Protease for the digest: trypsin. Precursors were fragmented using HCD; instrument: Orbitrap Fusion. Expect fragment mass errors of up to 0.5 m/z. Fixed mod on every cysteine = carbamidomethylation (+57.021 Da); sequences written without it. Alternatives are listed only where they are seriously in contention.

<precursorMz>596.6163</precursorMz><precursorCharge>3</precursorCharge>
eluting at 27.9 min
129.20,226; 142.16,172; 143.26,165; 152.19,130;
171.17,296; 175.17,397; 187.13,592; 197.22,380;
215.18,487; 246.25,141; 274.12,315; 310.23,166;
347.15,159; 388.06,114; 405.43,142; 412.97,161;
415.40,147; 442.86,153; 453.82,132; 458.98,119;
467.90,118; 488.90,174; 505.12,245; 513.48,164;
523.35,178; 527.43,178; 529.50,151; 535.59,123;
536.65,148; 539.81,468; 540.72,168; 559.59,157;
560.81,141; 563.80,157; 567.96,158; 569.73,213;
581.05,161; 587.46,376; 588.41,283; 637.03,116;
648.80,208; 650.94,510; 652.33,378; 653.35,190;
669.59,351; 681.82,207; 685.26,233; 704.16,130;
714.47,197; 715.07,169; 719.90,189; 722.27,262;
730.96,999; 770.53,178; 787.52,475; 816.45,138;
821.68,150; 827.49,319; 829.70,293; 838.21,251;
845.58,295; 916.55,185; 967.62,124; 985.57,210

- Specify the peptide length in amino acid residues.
  The peptide has 17 residues.

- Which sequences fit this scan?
  1) ITLCGEESAGTGSNHVR (99%)

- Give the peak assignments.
  175.17 → y1+
187.13 → a2+
197.22 → b2-H2O+
215.18 → b2+
274.12 → y2+
310.23 → b3-H2O+
650.94 → y13++
652.33 → y6-NH3+
653.35 → y6-NH3+ isotope
669.59 → y6+
730.96 → y14++
770.53 → y7+
787.52 → y15++
827.49 → y8+
838.21 → y16++
985.57 → y10+

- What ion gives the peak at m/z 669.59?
  Identity of m/z 669.59: y6+ - the last 6 residues (GSNHVR), charge 1+.

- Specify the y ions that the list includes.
  y1, y2, y6, y7, y8, y10, y13, y14, y15 and y16.